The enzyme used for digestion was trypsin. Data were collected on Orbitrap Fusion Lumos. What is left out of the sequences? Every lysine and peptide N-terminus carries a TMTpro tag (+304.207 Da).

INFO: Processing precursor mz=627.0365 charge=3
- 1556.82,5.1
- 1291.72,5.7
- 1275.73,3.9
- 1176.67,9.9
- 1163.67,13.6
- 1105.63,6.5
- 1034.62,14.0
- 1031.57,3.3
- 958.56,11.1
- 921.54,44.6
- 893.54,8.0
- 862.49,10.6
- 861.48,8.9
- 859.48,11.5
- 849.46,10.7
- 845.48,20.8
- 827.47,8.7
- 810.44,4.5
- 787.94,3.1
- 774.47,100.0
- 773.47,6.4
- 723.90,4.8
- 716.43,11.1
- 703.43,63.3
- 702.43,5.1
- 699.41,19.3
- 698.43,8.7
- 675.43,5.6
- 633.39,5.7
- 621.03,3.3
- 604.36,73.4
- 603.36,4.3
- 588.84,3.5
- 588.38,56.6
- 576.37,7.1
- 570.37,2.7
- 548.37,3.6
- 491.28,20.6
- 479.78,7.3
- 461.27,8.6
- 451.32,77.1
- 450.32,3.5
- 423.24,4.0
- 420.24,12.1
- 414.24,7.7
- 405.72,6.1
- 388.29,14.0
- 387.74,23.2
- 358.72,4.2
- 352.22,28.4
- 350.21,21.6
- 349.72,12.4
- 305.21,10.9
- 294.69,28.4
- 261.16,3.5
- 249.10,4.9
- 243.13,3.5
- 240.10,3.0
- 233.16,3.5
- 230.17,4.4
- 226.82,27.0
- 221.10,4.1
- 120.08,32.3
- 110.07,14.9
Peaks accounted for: y1+ 451.32 | y2+ 588.38 | y2++ 294.69 | y3+ 716.43 | y3++ 358.72 | y4+ 845.48 | y4++ 423.24 | y5+ 958.56 | y5++ 479.78 | y6+ 1105.63 | y7+ 1176.67 | y7++ 588.84 | y8+ 1275.73 | b1+ 420.24 | b2+ 491.28 | b3+ 604.36 | b4+ 703.43 | b5+ 774.47 | b6+ 921.54 | b7+ 1034.62 | b8+ 1163.67 | b9+ 1291.72 | y2-H2O+ 570.37 | y3-H2O+ 698.43 | y3-NH3+ 699.41 | y3-NH3++ 350.21 | y4-H2O+ 827.47 | y4-H2O++ 414.24 | a3+ 576.37 | a4+ 675.43 | a6+ 893.54 | prec-H2O+++ 621.03 | int(FL-CO) 233.16 | int(LE) 243.13 | int(FL) 261.16 | Imm-H 110.07 | Imm-F 120.08 | intact tag 305.21
Interpretation: DALVAFLEQHK [99%]
Calculated mass: 1878.0860 Da
Mass error: +0.9 ppm
Residues the ladder does not order: none